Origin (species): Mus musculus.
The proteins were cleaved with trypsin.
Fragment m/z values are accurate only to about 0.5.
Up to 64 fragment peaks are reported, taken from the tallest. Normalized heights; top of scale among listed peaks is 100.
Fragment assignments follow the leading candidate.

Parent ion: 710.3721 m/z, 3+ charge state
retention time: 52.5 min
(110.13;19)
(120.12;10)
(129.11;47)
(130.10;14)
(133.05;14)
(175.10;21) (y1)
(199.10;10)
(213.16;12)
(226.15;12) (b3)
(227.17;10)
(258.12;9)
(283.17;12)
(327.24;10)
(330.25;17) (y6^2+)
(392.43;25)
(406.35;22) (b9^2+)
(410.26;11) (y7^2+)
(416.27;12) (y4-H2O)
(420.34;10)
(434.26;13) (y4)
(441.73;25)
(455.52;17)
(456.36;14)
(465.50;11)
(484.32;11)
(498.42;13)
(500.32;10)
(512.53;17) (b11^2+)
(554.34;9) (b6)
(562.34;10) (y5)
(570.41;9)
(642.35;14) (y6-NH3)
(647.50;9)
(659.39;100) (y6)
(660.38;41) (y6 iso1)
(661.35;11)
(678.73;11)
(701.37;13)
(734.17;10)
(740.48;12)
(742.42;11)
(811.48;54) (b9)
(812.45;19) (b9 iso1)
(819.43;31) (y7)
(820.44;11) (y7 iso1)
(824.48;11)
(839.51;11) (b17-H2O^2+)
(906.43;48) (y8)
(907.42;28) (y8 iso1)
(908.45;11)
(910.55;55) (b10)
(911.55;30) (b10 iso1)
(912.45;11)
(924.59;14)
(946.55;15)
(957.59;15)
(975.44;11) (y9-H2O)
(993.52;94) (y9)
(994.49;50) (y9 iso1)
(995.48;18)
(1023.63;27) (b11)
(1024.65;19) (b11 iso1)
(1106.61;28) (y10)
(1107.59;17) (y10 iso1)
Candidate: APGKEASGLVLLSSC(cam)PQTASR
Posterior probability: 99%
Modified residues: carbamidomethylation on C15
Monoisotopic mass: 2128.0947 Da
Error: -0.1 ppm
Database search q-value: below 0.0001
Precursor neutral mass: 2128.094 Da
Stretches of unproven order: A1-G3, K4-A6, S7-L9, T18-S20